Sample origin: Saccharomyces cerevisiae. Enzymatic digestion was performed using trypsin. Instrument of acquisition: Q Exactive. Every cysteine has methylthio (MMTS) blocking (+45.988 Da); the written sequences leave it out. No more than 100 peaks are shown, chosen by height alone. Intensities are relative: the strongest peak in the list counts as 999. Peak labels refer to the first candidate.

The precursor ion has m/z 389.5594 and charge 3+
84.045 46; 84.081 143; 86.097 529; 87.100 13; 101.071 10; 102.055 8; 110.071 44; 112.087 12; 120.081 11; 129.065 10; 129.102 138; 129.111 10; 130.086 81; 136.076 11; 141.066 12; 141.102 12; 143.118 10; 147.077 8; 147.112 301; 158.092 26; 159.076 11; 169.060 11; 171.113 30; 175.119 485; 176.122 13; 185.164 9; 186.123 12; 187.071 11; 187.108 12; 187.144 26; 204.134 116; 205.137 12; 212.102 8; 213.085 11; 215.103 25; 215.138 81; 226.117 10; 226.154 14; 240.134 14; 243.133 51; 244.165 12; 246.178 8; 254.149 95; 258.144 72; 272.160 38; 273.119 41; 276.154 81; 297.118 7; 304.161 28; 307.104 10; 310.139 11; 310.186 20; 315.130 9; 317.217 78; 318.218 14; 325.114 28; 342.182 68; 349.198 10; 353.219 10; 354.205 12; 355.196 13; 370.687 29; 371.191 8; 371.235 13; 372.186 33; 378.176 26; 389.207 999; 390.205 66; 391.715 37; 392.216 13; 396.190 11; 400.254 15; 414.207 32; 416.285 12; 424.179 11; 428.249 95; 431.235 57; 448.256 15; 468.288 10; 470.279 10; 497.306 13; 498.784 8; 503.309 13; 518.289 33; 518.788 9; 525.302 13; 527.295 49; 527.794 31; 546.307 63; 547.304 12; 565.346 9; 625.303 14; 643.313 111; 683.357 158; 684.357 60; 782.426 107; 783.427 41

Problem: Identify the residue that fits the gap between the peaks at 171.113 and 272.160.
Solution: That is a gap of 101.047, so it matches threonine (T) (residue mass 101.048).

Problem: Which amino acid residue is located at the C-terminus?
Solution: Arginine (R).

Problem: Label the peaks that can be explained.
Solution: {"84.045": "Imm-E-H2O", "86.097": "Imm-L/I", "87.100": "Imm-L/I M+1", "102.055": "Imm-E", "110.071": "Imm-H", "112.087": "Imm-R-NH3", "141.066": "int. GT-H2O", "143.118": "a2", "158.092": "y1-NH3", "159.076": "int. GT", "171.113": "b2", "175.119": "y1", "176.122": "y1 M+1", "187.144": "int. TI-CO", "215.138": "int. TI", "244.165": "a3", "254.149": "b3-H2O", "272.160": "b3", "304.161": "y2", "342.182": "y4++", "372.186": "int. K[+114.0429]E", "391.715": "y5++", "392.216": "y5++ M+1", "448.256": "y6++", "498.784": "y7++", "518.289": "y8-H2O++", "518.788": "y8-H2O++ M+1", "527.295": "y8++", "527.794": "y8++ M+1", "546.307": "y3", "683.357": "y4", "684.357": "y4 M+1", "782.426": "y5", "783.427": "y5 M+1"}

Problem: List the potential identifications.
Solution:
  IGTIVHK[+114.0429]ER (prob. 90%)